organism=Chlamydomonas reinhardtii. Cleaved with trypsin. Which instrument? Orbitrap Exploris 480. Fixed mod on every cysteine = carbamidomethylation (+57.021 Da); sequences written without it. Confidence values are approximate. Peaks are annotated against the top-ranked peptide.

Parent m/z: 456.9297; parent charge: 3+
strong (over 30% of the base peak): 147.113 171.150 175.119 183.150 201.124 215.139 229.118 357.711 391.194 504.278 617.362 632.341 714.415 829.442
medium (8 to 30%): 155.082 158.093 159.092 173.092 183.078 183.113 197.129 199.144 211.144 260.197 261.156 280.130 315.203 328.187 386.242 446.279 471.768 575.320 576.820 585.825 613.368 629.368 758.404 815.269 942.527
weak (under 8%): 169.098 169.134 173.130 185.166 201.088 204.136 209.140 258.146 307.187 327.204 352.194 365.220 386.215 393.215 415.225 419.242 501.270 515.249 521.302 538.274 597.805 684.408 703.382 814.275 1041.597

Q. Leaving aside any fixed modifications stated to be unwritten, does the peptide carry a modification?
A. No, none to report.

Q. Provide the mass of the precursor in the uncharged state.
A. A neutral mass of 1367.767 Da follows from (m/z − 1.00728) × 3.

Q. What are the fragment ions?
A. y1 at 147.113, y3 at 315.203, y4 at 386.242, y5 at 501.270, y6 at 629.368, y7 at 758.404, y8 at 829.442, y8^2 at 415.225, y9 at 942.527, y9^2 at 471.768, y10 at 1041.597, y10^2 at 521.302, y11^2 at 585.825, b2 at 199.144, b3 at 328.187, y2-NH3 at 201.124, y11-H2O^2 at 576.820, a2 at 171.150

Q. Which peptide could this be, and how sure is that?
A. VVEVIAEKDAPAK
Reliability: very high

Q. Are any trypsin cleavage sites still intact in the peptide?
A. 1, after K8.

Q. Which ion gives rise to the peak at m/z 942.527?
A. m/z 942.527 = y9; the last 9 residues (IAEKDAPAK), charge 1+.

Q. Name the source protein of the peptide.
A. NAD(P)-binding domain-containing protein (CHLRE_07g349700v5, A0A2K3DL78), residues 254 to 266.

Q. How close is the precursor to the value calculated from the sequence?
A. Computed m/z 456.9293, giving +0.9 ppm error.